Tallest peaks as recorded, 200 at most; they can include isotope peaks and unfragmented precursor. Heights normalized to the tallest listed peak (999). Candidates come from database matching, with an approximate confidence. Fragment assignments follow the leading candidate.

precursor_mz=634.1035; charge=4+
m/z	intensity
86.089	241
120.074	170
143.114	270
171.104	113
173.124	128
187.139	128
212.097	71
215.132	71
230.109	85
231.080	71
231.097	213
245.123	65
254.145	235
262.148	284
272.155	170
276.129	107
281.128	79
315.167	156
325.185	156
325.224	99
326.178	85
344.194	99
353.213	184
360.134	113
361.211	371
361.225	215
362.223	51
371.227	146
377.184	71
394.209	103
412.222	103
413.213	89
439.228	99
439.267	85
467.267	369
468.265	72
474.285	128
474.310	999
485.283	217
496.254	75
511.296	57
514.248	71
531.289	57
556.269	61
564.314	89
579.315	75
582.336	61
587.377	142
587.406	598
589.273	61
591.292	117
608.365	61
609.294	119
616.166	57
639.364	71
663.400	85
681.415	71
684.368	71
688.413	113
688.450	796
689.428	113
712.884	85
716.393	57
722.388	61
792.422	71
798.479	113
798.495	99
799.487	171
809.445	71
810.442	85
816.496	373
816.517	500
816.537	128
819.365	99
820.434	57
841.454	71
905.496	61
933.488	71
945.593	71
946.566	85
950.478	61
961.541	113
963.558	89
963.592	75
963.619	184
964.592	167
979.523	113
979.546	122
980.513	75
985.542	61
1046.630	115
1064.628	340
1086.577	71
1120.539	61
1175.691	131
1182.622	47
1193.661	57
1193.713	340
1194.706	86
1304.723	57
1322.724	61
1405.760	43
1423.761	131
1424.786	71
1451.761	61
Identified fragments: 245.123 is y2-NH3 | 254.145 is b3-H2O | 262.148 is y2 | 315.167 is internal TVN | 344.194 is y3-NH3 | 353.213 is b4-H2O | 361.225 is y3 | 371.227 is b4 | 377.184 is internal TFQ | 412.222 is internal TVNP | 467.267 is b5-H2O | 474.310 is y4 | 485.283 is b5 | 564.314 is b6-H2O | 582.336 is b6 | 587.377 is y5 | 688.450 is y6 | 792.422 is b8-NH3 | 798.479 is y7-H2O | 799.487 is y7-NH3 | 809.445 is b8 | 810.442 is y14-H2O++ | 816.496 is y7 | 963.558 is y8 | 979.523 is b10-H2O | 980.513 is b10-NH3 | 1064.628 is y9 | 1193.661 is y10 | 1322.724 is y11 | 1405.760 is y12-H2O | 1423.761 is y12 | 1451.761 is b14-H2O
Interpretation: GITVNPVQSTITEETFQTLLVSR, probability 99%
PTMs: none
Formula: C111H185N29O38
Calculated monoisotopic mass: 2532.3435 Da
Share of listed intensity explained: 42%
Protein: Glycine betaine/proline betaine-binding periplasmic protein (proX, P0AFM3)
Taxon: Escherichia coli
Neutral mass: 2532.385 Da

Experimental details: The sample originates from Escherichia coli. Recorded for this sample: extract: phosphopeptide enrichment. The protein sample was treated with trypsin for digestion. Data acquired on TripleTOF 5600.